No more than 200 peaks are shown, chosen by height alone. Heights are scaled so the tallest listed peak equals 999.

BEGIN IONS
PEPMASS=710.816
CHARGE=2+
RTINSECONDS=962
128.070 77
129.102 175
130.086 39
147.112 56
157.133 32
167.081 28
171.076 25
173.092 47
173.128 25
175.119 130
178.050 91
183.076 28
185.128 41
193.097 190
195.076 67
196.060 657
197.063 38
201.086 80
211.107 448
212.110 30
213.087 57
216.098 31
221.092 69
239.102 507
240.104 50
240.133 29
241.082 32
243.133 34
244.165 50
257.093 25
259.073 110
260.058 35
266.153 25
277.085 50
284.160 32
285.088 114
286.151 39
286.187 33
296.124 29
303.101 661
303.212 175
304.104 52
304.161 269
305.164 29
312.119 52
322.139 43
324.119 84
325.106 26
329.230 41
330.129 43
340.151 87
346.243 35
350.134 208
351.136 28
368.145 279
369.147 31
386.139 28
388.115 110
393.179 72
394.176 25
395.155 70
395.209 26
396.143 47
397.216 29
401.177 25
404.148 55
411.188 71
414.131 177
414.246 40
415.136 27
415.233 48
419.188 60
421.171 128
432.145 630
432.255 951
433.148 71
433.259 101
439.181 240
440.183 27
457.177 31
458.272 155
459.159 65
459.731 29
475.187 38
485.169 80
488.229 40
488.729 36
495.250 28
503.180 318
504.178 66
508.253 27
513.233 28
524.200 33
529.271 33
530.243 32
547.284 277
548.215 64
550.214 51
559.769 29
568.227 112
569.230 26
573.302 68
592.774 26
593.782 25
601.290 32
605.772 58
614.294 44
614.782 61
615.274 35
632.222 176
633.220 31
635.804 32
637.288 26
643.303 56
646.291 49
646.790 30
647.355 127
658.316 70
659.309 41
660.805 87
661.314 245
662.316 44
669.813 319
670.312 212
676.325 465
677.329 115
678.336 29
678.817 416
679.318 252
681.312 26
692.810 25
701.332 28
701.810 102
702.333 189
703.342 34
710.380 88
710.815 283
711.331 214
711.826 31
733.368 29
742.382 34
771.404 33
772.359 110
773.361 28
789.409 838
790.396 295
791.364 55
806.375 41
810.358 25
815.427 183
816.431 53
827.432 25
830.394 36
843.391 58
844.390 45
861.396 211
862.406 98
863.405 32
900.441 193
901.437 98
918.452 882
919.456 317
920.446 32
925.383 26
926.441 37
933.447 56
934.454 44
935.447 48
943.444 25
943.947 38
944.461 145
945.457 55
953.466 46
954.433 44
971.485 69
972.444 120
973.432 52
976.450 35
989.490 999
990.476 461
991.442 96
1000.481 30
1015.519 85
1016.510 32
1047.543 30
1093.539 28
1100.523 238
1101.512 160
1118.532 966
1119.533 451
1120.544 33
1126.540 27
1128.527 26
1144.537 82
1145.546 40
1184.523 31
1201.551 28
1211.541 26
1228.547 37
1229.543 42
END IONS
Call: [Acetyl]-EMEAELEDERK (0.55)
Peak labels:
129.102: y1-H2O
130.086: y1-NH3
147.112: y1
173.092: internal EA-CO
183.076: internal EA-H2O
201.086: internal EA
243.133: internal EL
285.088: b2-H2O
286.151: internal ER
286.187: y2-NH3
303.101: b2
303.212: y2
304.104: b2 M+1
312.119: internal EAE-H2O
330.129: internal EAE
395.209: y6 2+
401.177: internal DER
404.148: a3
414.131: b3-H2O
414.246: y3-H2O
415.136: b3-H2O M+1
415.233: y3-NH3
432.145: b3
432.255: y3
433.148: b3 M+1
433.259: y3 M+1
459.731: y7 2+
475.187: a4
485.169: b4-H2O
495.250: y8 2+
503.180: b4
504.178: b4 M+1
529.271: y4-H2O
547.284: y4
559.769: y9 2+
632.222: b5
633.220: b5 M+1
658.316: y5-H2O
676.325: y5
677.329: y5 M+1
678.336: y5 M+2
701.810: parent-H2O 2+
710.815: parent 2+
771.404: y6-H2O
789.409: y6
900.441: y7-H2O
901.437: y7-H2O M+1
918.452: y7
919.456: y7 M+1
971.485: y8-H2O
989.490: y8
1100.523: y9-H2O
1101.512: y9-NH3
1118.532: y9
1119.533: y9 M+1
1120.544: y9 M+2

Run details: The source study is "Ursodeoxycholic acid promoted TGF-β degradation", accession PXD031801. Material from Mus musculus was analysed. Proteins were digested with trypsin. MS2 spectra: HCD, acquired on Orbitrap Fusion Lumos.